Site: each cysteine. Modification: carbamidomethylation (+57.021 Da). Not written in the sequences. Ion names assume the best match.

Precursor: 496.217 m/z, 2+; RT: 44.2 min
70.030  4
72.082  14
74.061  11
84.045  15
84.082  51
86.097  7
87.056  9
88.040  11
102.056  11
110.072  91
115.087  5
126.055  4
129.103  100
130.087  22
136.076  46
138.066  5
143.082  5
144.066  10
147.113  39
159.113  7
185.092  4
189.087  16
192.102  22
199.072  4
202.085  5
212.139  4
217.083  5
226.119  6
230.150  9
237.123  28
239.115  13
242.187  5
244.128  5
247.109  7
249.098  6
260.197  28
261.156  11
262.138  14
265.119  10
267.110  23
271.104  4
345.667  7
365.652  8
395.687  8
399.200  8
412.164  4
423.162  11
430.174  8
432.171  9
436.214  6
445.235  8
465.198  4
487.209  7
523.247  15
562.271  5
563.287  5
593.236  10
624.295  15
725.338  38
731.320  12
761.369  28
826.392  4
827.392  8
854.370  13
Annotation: 84.045 = imm(E-H2O), 84.082 = imm(K-NH3), 88.040 = imm(D), 102.056 = imm(E), 110.072 = imm(H), 129.103 = y1-H2O, 130.087 = y1-NH3, 136.076 = imm(Y), 147.113 = y1, 239.115 = a2, 244.128 = y2-H2O, 249.098 = b2-H2O, 262.138 = y2, 267.110 = b2, 365.652 = b5++, 399.200 = y3, 412.164 = b3-H2O, 423.162 = b6++, 430.174 = b3, 487.209 = prec-H2O++, 593.236 = b4, 854.370 = y6
Possible peptides:
  HEYYHDK: 99%
Mods: none
Elemental formula: C45H58N12O14
Calculated mass: 990.4195 Da
Bond coverage: 6 of 6
Protein match: 5'-3' exoribonuclease 1 (XRN1, P22147)
Residues: 513-519
Precursor neutral mass: 990.419 Da
Residues the ladder does not order: none

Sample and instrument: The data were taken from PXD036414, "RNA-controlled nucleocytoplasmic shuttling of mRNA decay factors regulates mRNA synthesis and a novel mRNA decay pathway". The sample was obtained from Saccharomyces cerevisiae. Sample details: treatment: anti-FLAG pull-down (bait Xrn1-FLAG); extract: SDS-PAGE in-gel tryptic digest. Proteins were digested with trypsin. Run on Q Exactive, fragmented with HCD.